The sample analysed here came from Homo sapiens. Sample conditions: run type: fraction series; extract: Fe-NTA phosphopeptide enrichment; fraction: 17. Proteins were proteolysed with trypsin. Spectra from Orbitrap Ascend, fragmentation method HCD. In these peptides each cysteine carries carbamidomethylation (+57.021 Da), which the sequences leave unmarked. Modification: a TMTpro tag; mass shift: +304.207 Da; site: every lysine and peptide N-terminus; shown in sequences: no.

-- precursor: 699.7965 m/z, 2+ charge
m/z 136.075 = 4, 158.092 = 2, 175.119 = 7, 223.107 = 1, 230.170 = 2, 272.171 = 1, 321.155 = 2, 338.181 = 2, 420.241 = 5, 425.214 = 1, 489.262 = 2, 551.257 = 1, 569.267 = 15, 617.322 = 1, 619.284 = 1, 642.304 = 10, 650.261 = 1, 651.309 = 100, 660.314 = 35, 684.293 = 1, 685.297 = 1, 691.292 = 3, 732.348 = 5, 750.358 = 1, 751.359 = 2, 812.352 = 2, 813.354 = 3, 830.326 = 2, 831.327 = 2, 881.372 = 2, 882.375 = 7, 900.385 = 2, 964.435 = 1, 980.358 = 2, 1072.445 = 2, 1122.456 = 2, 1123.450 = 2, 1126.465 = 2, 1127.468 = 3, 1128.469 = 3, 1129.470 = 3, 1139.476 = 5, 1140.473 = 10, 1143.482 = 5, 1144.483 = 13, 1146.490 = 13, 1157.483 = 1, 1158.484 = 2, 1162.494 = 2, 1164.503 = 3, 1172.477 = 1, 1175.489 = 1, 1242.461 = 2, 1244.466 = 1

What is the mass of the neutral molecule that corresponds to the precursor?
1397.578 Da = 2 × (m/z − 1.00728).

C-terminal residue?
R = arginine.

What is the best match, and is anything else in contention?
- DS[Phospho]QDGSSYR	99%

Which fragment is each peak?
y5 at 569.27; y1 at 175.12; b1 at 420.24; b4-H3PO4 at 732.35; immonium Y at 136.08; b2-H3PO4 at 489.26; y8-H3PO4 at 881.37; y1-NH3 at 158.09; y7 at 812.35; y2-NH3 at 321.16; b4 at 830.33; y2 at 338.18; y3 at 425.21; y5-H2O at 551.26; y6 at 684.29; b3-H3PO4 at 617.32